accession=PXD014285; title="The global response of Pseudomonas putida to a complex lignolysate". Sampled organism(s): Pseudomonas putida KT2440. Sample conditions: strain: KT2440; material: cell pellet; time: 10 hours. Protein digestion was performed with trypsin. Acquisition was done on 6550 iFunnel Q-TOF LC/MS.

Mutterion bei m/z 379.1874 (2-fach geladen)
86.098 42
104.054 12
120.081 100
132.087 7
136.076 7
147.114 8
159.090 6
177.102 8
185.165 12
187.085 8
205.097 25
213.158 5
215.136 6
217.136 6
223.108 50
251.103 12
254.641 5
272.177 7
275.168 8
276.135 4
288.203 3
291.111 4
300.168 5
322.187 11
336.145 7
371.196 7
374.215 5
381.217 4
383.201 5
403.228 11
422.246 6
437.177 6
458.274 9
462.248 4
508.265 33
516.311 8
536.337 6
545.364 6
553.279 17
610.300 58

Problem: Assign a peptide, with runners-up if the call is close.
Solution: FGMFGAK
Match probability: 0.99

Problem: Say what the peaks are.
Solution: 104.054 -> M immonium, 120.081 -> F immonium, 147.114 -> y1, 177.102 -> a2, 187.085 -> b2-H2O, 205.097 -> b2, 275.168 -> y3, 276.135 -> internal-FGA, 422.246 -> y4, 553.279 -> y5, 610.300 -> y6

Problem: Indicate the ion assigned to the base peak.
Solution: It is F immonium at m/z 120.081: the immonium ion of phenylalanine.

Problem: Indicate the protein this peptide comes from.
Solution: Large ribosomal subunit protein bL31 (rpmE, Q88CU3), residues 64 to 70.

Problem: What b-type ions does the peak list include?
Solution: b2.

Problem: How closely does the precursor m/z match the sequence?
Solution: Against the calculated m/z of 379.1887, the error is -3.5 ppm.